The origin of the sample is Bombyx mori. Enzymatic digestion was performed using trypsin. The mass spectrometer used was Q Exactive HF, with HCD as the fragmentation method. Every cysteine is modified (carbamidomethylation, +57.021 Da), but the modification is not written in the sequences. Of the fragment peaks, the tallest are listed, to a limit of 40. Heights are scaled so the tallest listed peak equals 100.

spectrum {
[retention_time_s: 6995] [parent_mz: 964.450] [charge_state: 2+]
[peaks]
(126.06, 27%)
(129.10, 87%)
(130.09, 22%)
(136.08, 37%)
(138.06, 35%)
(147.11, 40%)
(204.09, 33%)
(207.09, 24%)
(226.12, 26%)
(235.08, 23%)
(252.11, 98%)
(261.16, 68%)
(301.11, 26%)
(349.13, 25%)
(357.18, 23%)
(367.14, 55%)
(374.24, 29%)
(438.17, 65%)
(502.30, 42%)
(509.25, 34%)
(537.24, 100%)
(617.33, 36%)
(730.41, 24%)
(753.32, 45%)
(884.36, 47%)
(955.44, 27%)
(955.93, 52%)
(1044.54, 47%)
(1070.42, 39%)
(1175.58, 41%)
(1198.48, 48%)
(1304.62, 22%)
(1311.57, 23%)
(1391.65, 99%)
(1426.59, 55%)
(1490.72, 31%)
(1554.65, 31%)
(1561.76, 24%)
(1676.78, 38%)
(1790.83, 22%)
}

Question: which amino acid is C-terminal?
K (lysine).

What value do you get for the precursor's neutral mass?
Take the m/z, subtract 1.00728, multiply what remains by 2, and you get 1926.885 Da.

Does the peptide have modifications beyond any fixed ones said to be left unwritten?
No.

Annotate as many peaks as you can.
- b5, 537.24
- y12, 1391.65
- b2, 252.11
- y1-18, 129.10
- y2, 261.16
- b4, 438.17
- b13, 1426.59
- b3, 367.14
- parent-17^2, 955.93
- b11, 1198.48
- b8, 884.36
- y9, 1044.54
- b7, 753.32
- y4, 502.30
- y10, 1175.58
- y1, 147.11
- b10, 1070.42
- y15, 1676.78
- y5, 617.33
- a5, 509.25
- y13, 1490.72
- b14, 1554.65
- y3, 374.24
- parent-18^2, 955.44
- internal NDA, 301.11
- b3-18, 349.13
- y6, 730.41
- y14, 1561.76
- internal QLD, 357.18
- b12, 1311.57
- b2-17, 235.08
- y16, 1790.83
- y11, 1304.62
- y1-17, 130.09

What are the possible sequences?
HNDAVSEMGEQLDQLNK
Assignment confidence: 99%

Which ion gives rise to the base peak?
Peak at m/z 537.24, assigned b5: the first 5 residues (HNDAV), charge 1+.

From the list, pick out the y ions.
y1, y2, y3, y4, y5, y6, y9, y10, y11, y12, y13, y14, y15 and y16.

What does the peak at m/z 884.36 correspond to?
The ion observed at m/z 884.36 is b8. It represents the first 8 residues (HNDAVSEM), charge 1+.

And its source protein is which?
Myosin heavy chain, muscle (A0A8R2LWZ0), residues 1201 to 1217 (not unique: other genes encoding it, 26).